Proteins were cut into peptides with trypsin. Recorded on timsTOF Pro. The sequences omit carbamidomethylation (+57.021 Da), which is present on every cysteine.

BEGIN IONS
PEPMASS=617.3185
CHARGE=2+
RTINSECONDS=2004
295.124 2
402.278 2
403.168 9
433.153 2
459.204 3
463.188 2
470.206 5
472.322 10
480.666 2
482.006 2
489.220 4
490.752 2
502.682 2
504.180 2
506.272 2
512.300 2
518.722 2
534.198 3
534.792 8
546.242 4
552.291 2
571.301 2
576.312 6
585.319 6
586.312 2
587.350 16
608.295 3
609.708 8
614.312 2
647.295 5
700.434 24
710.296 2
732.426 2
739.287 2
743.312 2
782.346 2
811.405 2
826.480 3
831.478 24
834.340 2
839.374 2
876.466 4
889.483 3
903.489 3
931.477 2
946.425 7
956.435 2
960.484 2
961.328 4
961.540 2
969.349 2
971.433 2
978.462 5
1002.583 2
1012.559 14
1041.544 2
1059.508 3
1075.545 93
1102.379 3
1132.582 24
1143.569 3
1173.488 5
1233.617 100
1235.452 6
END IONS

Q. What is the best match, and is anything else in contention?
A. TGPM[Oxidation]MLDALIR
Confidence: firm, 98%

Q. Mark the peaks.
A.
403.168: b4
433.153: internal-GPM[Oxidation]M
470.206: b5-CH4SO
472.322: y4
489.220: internal-PM[Oxidation]ML
534.198: b5
585.319: parent-CH4SO²⁺
587.350: y5
647.295: b6
700.434: y6
831.478: y7
946.425: b9
960.484: y8-H2O
1059.508: b10
1075.545: y9
1132.582: y10

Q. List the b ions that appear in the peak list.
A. b4, b5, b6, b9 and b10.

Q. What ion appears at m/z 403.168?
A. The signal at m/z 403.168 is annotated b4: the first 4 residues (TGPM), charge 1+.

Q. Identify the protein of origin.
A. Succinate dehydrogenase [ubiquinone] iron-sulfur subunit, mitochondrial (PDIGIT_LOCUS14779, A0A9W4USW5), residues 105 to 115.

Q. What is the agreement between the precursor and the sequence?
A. The calculated value is m/z 617.3201, and the resulting error is -2.6 ppm.